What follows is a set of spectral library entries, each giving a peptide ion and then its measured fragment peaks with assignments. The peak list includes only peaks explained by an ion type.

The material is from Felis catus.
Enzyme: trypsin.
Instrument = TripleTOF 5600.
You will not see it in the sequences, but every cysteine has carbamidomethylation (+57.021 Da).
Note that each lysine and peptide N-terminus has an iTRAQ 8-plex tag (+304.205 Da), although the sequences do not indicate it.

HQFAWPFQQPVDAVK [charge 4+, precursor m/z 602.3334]
110.072;30 H immonium
159.090;23 W immonium
312.153;14 internal PVD
414.277;11 a1
442.280;28 b1
451.314;90 y1
550.389;33 y2
570.320;28 b2
621.421;14 y3
717.396;13 b3
788.437;33 b4
932.575;27 y6
974.511;100 b5
1071.558;27 b6
Confidence: 99%

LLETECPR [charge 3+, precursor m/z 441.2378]
102.055;9 E immonium
133.042;17 C(cam) immonium
158.093;21 y1-NH3
175.119;61 y1
255.146;65 y2-NH3
272.172;40 y2
305.210;100 intact tag
390.299;28 a1
415.180;10 y3-NH3
418.297;100 b1
432.205;40 y3
531.379;16 b2
561.239;33 y4
662.282;28 y5
773.316;31 y6-H2O
791.341;22 y6
Confidence: 99%

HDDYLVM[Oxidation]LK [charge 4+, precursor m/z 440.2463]
110.071;44 H immonium
136.075;39 Y immonium
305.212;16 intact tag
336.665;99 b3++
442.270;28 b1
451.316;64 y1
557.291;13 b2
564.399;24 y2
654.315;5 b3-H2O
672.322;64 b3
807.387;34 a4
835.389;100 b4
Confidence: 99%

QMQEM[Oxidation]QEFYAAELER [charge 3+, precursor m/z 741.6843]
136.076;47 Y immonium
158.091;11 y1-NH3
175.118;59 y1
387.133;13 internal QEM[Oxidation]-H2O
400.226;11 y3-NH3
405.142;16 internal QEM[Oxidation]
417.245;41 y3
433.263;100 b1
546.286;27 y4
564.315;48 b2
617.330;39 y5
664.377;14 a3
675.351;12 b3-NH3
688.373;94 y6
692.370;35 b3
804.388;14 b4-NH3
821.415;57 b4
851.413;64 y7
968.432;13 b5
998.495;73 y8
1109.529;18 y9-H2O
1127.554;31 y9
1225.552;12 b7
1238.576;16 y10-NH3
Confidence: 99%